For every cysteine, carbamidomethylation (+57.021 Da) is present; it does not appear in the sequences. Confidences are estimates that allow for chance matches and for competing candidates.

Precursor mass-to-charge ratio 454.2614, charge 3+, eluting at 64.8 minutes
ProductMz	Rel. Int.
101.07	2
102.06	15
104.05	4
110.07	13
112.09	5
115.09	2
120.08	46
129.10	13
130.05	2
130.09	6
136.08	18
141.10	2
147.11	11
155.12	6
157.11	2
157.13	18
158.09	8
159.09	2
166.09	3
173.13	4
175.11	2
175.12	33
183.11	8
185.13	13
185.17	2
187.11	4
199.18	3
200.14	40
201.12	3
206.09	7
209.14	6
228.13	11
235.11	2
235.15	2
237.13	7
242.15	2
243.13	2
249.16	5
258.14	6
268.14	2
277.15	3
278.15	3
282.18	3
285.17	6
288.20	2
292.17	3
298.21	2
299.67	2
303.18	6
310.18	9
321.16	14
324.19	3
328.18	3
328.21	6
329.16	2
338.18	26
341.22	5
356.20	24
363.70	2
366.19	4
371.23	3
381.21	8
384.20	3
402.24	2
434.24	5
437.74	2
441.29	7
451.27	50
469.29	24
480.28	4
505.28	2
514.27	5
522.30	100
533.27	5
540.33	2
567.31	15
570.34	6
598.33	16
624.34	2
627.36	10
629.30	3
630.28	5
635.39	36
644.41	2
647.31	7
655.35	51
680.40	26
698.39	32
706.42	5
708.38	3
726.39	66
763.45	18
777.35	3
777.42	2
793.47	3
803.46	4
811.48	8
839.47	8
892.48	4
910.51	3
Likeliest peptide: RQALEGALALYR (99%)
Theoretical neutral mass: 1359.7623 Da
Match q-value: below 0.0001
Protein match: Spectrin beta chain (sptbn2, A0A8C4DBY1)
Location: 880-891
Protein's organism: Dicentrarchus labrax
Residues the ladder does not order: R1-Q2
Explained peaks: y1 175.12, y2 338.18, y3 451.27, y4 522.30, y5 635.39, y6 706.42, y7 763.45, y8 892.48, b2 285.17, b3 356.20, b4 469.29, b4++ 235.15, b5 598.33, b5++ 299.67, b6 655.35, b6++ 328.18, b7 726.39, b7++ 363.70, b8 839.47, b9 910.51, y1-H2O 157.11, y1-NH3 158.09, y2-NH3 321.16, y3-NH3 434.24, y4-NH3 505.28, y8-H2O++ 437.74, b2-NH3 268.14, b7-H2O 708.38, a3 328.21, a4 441.29, a5 570.34, a6 627.36, a7 698.39, a8 811.48, internal-AL-CO 157.13, internal-AL 185.13, internal-GAL 242.15, internal-LE 243.13, internal-LY-CO 249.16, internal-LY 277.15, internal-LAL 298.21, imm. Q 101.07, imm. E 102.06, imm. R-NH3 112.09, imm. Y 136.08

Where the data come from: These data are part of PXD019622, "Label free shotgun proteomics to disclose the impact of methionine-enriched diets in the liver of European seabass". Sample from Dicentrarchus labrax. The sample: material: liver; time: 85 days of feeding. Proteolysis: trypsin. Acquisition was done on Q Exactive.